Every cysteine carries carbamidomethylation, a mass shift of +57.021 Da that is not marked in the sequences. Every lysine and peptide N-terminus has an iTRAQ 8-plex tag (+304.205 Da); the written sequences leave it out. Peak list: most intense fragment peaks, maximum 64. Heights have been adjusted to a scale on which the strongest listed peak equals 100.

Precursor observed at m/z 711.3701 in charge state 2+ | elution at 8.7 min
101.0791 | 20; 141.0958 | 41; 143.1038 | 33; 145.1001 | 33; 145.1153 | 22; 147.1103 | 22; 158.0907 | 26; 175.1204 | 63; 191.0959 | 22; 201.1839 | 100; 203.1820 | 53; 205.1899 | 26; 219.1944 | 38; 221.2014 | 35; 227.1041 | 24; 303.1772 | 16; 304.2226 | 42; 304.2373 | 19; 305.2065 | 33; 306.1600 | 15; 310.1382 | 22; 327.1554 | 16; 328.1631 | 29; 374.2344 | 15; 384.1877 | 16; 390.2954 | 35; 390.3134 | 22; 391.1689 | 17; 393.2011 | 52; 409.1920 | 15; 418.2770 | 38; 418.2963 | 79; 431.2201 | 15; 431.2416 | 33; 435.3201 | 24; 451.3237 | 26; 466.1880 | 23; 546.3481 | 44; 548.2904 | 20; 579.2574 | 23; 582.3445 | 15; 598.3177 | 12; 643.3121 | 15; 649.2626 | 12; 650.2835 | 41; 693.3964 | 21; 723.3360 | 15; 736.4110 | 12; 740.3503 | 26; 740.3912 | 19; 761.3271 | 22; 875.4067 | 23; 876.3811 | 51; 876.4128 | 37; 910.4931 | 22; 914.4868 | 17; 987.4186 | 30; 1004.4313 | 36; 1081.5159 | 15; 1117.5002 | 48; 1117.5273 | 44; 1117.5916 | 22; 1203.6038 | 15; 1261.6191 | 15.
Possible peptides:
- LQPEAGESMR (firm)
PTMs: only the fixed ones; Molecular formula: C52[13C]7H100N17[15N]O20S; Calculated mass: 1420.7287 Da; Precursor error: -2.2 ppm; Explained intensity: 25%; Bond coverage: 6 of 9
Annotated peaks:
| m/z | ion |
|---|---|
| 158.0907 | y(1)-NH3 |
| 175.1204 | y(1) |
| 306.1600 | y(2) |
| 390.2954 | a(1) |
| 418.2963 | b(1) |
| 546.3481 | b(2) |
| 579.2574 | y(5) |
| 650.2835 | y(6) |
| 761.3271 | y(7)-H2O |
| 876.3811 | y(8) |
| 987.4186 | y(9)-NH3 |
| 1004.4313 | y(9) |

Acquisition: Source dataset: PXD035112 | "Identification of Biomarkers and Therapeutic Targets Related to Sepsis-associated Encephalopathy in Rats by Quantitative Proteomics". Sample organism: Rattus norvegicus. Conditions of this sample: strain: Sprague-Dawley; material: whole brain tissue; time: 24 h after surgery; mixed groups: cecal ligation and puncture sepsis and sham surgery. The protease here was trypsin. Acquisition instrument: TripleTOF 5600.